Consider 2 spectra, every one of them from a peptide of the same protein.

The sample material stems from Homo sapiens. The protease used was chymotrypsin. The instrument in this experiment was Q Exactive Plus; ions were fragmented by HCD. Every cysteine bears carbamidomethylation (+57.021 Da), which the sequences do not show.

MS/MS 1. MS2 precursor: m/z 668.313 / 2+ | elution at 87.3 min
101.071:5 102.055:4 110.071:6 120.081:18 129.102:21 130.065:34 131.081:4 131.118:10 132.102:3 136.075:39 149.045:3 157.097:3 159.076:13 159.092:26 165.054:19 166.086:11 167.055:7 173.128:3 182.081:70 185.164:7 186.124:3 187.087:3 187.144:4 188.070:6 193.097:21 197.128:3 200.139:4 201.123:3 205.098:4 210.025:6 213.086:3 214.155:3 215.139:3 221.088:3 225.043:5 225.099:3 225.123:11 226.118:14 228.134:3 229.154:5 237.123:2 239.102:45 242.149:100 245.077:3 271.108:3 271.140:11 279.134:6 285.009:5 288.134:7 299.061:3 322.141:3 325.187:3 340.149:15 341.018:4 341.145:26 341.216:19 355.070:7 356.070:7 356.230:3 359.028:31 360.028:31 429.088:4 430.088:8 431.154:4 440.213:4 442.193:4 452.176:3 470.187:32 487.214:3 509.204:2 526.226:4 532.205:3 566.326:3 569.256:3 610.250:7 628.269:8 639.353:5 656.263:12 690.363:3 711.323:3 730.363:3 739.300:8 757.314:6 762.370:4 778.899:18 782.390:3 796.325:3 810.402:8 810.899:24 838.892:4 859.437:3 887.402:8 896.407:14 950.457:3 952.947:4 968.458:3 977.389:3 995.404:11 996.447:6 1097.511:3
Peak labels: 182.081 [y1 +Y] | 239.102 [y2 +G] | 340.149 [y3 +T] | 526.226 [y4 +W] | 995.404 [y8] | 242.149 [b2 +LQ] | 341.216 [b3 +V] | 566.326 [b5 +PQ] | 810.402 [b7 +DE] | 1097.511 [b9 +WT] | 322.141 [y3-H2O] | 977.389 [y8-H2O] | 225.123 [b2-NH3] | 214.155 [a2] | 325.187 [int. QVP] | 341.145 [int. PQD] | 431.154 [int. DEW] | 440.213 [int. VPQD] | 470.187 [int. PQDE] | 532.205 [int. DEWT] | 656.263 [int. PQDEW] | 757.314 [int. PQDEWT] | 101.071 [immonium Q] | 102.055 [immonium E] | 136.075 [immonium Y] | 159.092 [immonium W]
Best hit: LQVPQDEWTGY
How sure: 99%
Also possible: none

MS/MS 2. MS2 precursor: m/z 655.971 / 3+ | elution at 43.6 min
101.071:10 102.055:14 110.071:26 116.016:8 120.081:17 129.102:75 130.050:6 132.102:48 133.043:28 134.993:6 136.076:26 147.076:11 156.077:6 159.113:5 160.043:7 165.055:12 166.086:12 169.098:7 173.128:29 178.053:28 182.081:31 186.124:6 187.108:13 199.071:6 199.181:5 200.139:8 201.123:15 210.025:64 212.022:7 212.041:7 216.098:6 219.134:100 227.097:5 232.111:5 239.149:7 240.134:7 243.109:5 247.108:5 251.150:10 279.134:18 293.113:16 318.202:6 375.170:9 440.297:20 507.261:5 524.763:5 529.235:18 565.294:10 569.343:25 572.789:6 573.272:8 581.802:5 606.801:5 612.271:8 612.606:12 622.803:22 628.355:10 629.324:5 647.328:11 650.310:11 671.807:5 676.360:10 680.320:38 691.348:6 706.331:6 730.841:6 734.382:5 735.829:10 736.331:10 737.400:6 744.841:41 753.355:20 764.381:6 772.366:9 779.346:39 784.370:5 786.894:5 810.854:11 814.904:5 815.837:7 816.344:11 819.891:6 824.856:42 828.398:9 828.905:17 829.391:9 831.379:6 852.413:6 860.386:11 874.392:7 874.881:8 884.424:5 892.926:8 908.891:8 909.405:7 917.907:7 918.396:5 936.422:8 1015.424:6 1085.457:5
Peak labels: 132.102 [y1 +L] | 219.134 [y2 +S] | 318.202 [y3 +V] | 440.297 [b4] | 569.343 [b5 +E] | 565.294 [b10^2] | 622.803 [b11^2 +D] | 680.320 [b12^2 +D] | 744.841 [b13^2 +E] | 824.856 [b14^2 +C] | 874.392 [b15^2 +V] | 917.907 [b16^2 +S] | 201.123 [y2-H2O] | 239.149 [b2-NH3] | 120.081 [b2-NH3^2] | 671.807 [b12-NH3^2] | 735.829 [b13-H2O^2] | 736.331 [b13-NH3^2] | 816.344 [b14-NH3^2] | 101.071 [immonium Q] | 102.055 [immonium E] | 133.043 [immonium C(cam)]
Best hit: VRAIEKGCSQDDECVSL
How sure: 99%
Also possible: none

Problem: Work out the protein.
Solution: Disks large-associated protein 1 (DLGAP1, O14490).

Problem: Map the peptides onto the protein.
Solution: LQVPQDEWTGY (318-328), VRAIEKGCSQDDECVSL (495-511).

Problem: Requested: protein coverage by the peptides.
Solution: Coverage 3% (28/977 residues).